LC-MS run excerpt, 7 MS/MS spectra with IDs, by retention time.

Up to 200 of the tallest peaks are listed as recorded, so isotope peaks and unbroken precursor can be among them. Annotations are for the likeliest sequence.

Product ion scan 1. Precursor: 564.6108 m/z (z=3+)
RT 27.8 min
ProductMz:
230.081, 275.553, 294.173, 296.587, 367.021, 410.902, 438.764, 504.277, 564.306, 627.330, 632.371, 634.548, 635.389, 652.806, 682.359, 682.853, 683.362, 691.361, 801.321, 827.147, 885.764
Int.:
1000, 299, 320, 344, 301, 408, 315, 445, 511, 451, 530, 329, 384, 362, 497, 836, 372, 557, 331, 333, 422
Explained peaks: y4 (504.277) | y5 +K (632.371) | y11²⁺ (627.330) | y12²⁺ +Q (691.361) | y12-H2O²⁺ (682.359) | y12-NH3²⁺ (682.853)
Call: YM(ox)QDGQHAIKEISR (0.90)
Error: +0.5 ppm
Intensity explained: 35%
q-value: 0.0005
From protein: Small ribosomal subunit protein uS8 (rpsH, P59031)
Precursor neutral mass: 1690.811 Da
Residues whose order the peaks leave open: Y1-M2, D4-I9, E11-R14

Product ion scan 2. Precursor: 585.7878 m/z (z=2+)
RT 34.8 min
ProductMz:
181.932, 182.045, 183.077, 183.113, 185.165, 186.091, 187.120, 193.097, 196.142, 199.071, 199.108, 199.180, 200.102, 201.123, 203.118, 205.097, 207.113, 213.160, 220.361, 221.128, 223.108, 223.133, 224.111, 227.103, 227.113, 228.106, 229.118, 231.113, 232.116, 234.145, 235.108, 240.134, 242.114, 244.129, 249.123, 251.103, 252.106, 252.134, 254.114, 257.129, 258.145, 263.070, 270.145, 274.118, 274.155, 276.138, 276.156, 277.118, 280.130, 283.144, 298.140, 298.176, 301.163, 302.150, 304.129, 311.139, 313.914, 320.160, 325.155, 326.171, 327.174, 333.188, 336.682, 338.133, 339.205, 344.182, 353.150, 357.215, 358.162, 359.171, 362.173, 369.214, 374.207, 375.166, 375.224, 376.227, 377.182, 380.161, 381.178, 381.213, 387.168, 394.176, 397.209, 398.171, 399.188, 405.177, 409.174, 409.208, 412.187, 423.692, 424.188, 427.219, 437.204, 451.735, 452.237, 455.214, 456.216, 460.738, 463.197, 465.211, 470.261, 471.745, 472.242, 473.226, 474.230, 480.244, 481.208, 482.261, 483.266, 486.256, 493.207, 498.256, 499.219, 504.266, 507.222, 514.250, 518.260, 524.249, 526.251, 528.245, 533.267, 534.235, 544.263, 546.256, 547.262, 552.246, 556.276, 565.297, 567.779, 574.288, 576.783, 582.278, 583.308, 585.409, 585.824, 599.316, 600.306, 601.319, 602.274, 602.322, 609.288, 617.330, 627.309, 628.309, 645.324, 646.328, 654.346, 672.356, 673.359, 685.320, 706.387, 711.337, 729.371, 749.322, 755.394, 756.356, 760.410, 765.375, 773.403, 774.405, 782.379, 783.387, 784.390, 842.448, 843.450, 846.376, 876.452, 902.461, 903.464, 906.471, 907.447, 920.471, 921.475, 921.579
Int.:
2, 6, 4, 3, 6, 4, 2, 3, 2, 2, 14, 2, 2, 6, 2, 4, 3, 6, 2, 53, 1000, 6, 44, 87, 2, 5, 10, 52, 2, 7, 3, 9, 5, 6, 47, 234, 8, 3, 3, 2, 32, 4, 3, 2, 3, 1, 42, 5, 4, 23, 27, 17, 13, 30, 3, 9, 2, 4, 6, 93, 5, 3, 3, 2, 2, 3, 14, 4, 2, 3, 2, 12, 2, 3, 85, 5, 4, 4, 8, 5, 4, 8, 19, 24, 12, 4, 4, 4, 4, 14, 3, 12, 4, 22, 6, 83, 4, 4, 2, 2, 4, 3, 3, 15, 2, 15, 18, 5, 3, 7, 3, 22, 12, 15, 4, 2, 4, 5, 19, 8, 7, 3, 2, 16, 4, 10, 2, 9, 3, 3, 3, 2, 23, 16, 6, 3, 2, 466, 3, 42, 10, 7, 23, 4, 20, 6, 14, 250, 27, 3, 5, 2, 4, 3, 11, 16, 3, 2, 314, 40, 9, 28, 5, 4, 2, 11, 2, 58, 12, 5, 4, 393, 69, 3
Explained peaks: y2 +EK (276.156) | y3 +V (375.224) | y4 +E (504.266) | y5 +P (601.319) | y5²⁺ (301.163) | y6 +A (672.356) | y6²⁺ (336.682) | y7 +T (773.403) | y8 +F (920.471) | y8²⁺ (460.738) | b2 +SY (251.103) | b3 +F (398.171) | b4 +T (499.219) | y2-H2O (258.145) | y3-H2O (357.215) | y4-H2O (486.256) | y5-H2O (583.308) | y6-H2O (654.346) | y7-H2O (755.394) | y8-H2O (902.461) | y8-H2O²⁺ (451.735) | y9-H2O²⁺ (533.267) | b3-H2O (380.161) | b4-H2O (481.208) | b5-H2O (552.246) | a2 (223.108) | p-H2O²⁺ (576.783) | int. PE-CO (199.108) | int. EV-CO (201.123) | int. FT-CO (221.128) | int. PE (227.103) | int. EV (229.118) | int. FT-H2O (231.113) | int. FT (249.123) | int. TAP-H2O (252.134) | int. TAP (270.145) | int. APE-H2O (280.130) | int. YF-CO (283.144) | int. APE (298.140) | int. FTA-H2O (302.150) | int. YF (311.139) | int. FTA (320.160) | int. PEV (326.171) | int. EVE (358.162) | int. YFT-H2O (394.176) | int. APEV (397.209) | int. TAPE (399.188) | int. YFT (412.187) | int. PEVE (455.214) | a2 M+1 (224.111) | int. PE M+1 (228.106) | int. FT-H2O M+1 (232.116) | b2 M+1 (252.106) | int. PEV M+1 (327.174) | y3 M+1 (376.227) | y8-H2O²⁺ M+1 (452.237) | int. PEVE M+1 (456.216) | y5 M+1 (602.322) | y6 M+1 (673.359) | y7 M+1 (774.405) | y8-H2O M+1 (903.464) | y8 M+1 (921.475)
Call: SYFTAPEVEK (0.99)
Error: +0.5 ppm
Intensity explained: 86%
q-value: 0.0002
From protein: Carboxyl-terminal protease (prc, Q8KDJ6)
Precursor neutral mass: 1169.561 Da
Residues whose order the peaks leave open: S1-Y2, E9-K10

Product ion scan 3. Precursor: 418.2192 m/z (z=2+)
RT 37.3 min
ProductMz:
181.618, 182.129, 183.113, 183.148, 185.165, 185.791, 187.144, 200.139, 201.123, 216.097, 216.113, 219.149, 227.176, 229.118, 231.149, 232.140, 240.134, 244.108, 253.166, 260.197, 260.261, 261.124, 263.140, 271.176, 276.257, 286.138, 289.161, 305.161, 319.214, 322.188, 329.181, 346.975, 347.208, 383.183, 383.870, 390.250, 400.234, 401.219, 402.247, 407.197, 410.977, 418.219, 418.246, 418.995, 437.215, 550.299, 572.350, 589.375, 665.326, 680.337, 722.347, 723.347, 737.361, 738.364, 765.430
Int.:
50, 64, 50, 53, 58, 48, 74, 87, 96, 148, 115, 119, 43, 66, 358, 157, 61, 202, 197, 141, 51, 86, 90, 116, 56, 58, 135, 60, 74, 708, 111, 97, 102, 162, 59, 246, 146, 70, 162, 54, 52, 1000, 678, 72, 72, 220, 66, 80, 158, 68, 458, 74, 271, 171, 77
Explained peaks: y2 +FR (322.188) | y3 +D (437.215) | y4 +L (550.299) | y5 +D (665.326) | y6 +G (722.347) | b3 +LGD (286.138) | y2-NH3 (305.161) | p²⁺ (418.219) | y6 M+1 (723.347)
Call: LGDLDFR (0.99)
Error: +0.3 ppm
Intensity explained: 34%
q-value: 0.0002
From protein: Uncharacterized RNA methyltransferase CT0009 (CT0009, Q8KGF9)
Precursor neutral mass: 834.424 Da
Residues whose order the peaks leave open: F6-R7

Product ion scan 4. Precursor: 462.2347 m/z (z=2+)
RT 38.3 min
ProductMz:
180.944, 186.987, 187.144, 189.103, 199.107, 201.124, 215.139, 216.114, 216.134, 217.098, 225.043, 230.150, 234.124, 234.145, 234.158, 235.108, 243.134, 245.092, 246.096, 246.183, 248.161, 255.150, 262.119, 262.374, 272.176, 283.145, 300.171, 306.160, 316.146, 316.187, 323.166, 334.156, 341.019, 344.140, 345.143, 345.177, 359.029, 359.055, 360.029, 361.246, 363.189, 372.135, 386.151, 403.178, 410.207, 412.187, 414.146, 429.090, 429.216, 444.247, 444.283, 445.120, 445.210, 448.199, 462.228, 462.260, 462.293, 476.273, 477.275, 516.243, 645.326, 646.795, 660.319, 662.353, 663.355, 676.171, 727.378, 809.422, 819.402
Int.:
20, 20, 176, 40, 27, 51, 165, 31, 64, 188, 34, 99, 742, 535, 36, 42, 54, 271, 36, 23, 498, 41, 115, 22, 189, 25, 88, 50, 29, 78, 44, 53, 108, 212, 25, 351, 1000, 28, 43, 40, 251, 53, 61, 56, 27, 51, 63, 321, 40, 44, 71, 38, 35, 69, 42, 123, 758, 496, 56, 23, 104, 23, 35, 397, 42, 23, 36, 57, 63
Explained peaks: y2 +SK (234.145) | y3 +E (363.189) | y4 +I (476.273) | y5 +W (662.353) | y6 +F (809.422) | b2 +NF (262.119) | b3 +W (448.199) | y2-H2O (216.134) | y3-H2O (345.177) | y5-NH3 (645.326) | y5-NH3²⁺ (323.166) | b2-NH3 (245.092) | a2 (234.124) | int. IE-CO (215.139) | int. IE (243.134) | int. WI-CO (272.176) | int. WI (300.171) | int. FW-CO (306.160) | int. FW (334.156) | int. WIE (429.216) | int. WIES (516.243) | b2-NH3 M+1 (246.096) | y4 M+1 (477.275) | y5 M+1 (663.355)
Call: NFWIESK (0.99)
Error: -0.0 ppm
Intensity explained: 47%
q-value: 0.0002
From protein: arsenite-transporting ATPase (CT0348, Q8KFH8)
Precursor neutral mass: 922.455 Da
Residues whose order the peaks leave open: S6-K7

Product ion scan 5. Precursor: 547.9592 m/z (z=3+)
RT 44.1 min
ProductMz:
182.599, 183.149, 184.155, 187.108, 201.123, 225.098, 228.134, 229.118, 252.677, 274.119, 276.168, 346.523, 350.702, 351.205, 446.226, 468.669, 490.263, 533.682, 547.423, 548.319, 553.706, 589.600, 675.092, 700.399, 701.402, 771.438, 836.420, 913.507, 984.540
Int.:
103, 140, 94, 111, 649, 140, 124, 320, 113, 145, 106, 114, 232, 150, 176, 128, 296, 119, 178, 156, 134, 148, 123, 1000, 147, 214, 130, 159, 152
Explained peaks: y4 (490.263) | y6 +PI (700.399) | y6²⁺ (350.702) | y7 +A (771.438) | y9 +AA (913.507) | y10 +A (984.540) | b2 +DL (229.118) | a2 (201.123) | int. VS (187.108) | int. QV (228.134) | y6²⁺ M+1 (351.205) | y6 M+1 (701.402)
Call: DLAMQVAAAAPIEVSR (0.90)
Error: +0.1 ppm
Intensity explained: 61%
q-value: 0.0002
From protein: Elongation factor Ts (tsf, Q8KBK7)
Precursor neutral mass: 1640.856 Da
Residues whose order the peaks leave open: D1-L2, A3-V6, P11-I12, E13-R16

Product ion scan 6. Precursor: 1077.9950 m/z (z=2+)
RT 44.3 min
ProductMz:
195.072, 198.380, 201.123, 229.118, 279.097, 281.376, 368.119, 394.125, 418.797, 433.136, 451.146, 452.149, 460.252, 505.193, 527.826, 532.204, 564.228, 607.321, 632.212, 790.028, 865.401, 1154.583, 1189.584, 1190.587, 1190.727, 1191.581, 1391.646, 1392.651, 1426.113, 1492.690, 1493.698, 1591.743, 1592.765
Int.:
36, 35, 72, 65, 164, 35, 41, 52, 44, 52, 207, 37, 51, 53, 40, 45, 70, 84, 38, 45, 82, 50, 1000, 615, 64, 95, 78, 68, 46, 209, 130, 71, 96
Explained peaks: y4 (460.252) | y5 +F (607.321) | y7 +EE (865.401) | y11 (1189.584) | y13 +SD (1391.646) | y14 +T (1492.690) | y15 +V (1591.743) | b4 (451.146) | b5 +I (564.228) | b4-H2O (433.136) | int. VT (201.123) | int. DI (229.118) | int. DY (279.097) | int. DYD (394.125) | b4 M+1 (452.149) | y11 M+1 (1190.587) | y11 M+2 (1191.581) | y13 M+1 (1392.651) | y14 M+1 (1493.698)
Call: GDYDIVTSDPGAVEEFGLDR (0.90)
Error: +0.1 ppm
Intensity explained: 83%
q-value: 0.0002
From protein: DUF4438 domain-containing protein (CT1979, Q8KB19)
Precursor neutral mass: 2153.975 Da
Residues whose order the peaks leave open: G1-D4, S8-D9, P10-V13, G17-R20

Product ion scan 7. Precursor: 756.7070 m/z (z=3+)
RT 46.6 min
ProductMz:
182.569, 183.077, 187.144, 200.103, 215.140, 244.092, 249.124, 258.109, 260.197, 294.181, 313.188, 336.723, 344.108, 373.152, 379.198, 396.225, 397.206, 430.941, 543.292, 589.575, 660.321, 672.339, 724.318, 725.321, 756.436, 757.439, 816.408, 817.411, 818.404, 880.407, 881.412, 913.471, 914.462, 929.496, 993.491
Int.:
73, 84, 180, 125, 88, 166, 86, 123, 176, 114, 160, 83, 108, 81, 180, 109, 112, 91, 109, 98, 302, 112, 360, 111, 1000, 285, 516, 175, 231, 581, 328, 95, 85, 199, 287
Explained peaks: y2 +LK (260.197) | y6 (724.318) | y8 +GV (880.407) | y9 +L (993.491) | b2 +QA (200.103) | b3 +L (313.188) | b7 (818.404) | y6-CH4SO (660.321) | y8-CH4SO (816.408) | y9-CH4SO (929.496) | b2-NH3 (183.077) | b4-H2O (396.225) | b4-NH3 (397.206) | b5-H2O (543.292) | b6-H2O (672.339) | b8-H2O (913.471) | b8-NH3 (914.462) | int. LT-CO (187.144) | int. LT (215.140) | int. NE (244.092) | int. TF (249.124) | int. EQ (258.109) | y6 M+1 (725.321) | y8-CH4SO M+1 (817.411) | y8 M+1 (881.412)
Call: QALTFEQLNETLGVSM(ox)DDLK (0.90)
Error: +0.0 ppm
Intensity explained: 70%
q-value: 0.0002
From protein: Membrane-bound lytic murein transglycosylase, putative (CT0979, Q8KDR6)
Precursor neutral mass: 2267.099 Da
Residues whose order the peaks leave open: Q1-A2, T4-Q7, L8-T11, G13-V14, S15-D18, L19-K20

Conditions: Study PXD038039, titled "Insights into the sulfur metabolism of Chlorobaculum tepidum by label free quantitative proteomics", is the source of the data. The specimen is from Chlorobaculum tepidum TLS. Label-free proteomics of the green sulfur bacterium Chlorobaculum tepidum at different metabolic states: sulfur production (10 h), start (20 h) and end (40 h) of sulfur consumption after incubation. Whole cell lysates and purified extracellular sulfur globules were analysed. Conditions of this sample: material: extracellular sulfur globules; time: 20 hours post incubation. The digest was prepared with trypsin. Method used for fragmentation: HCD.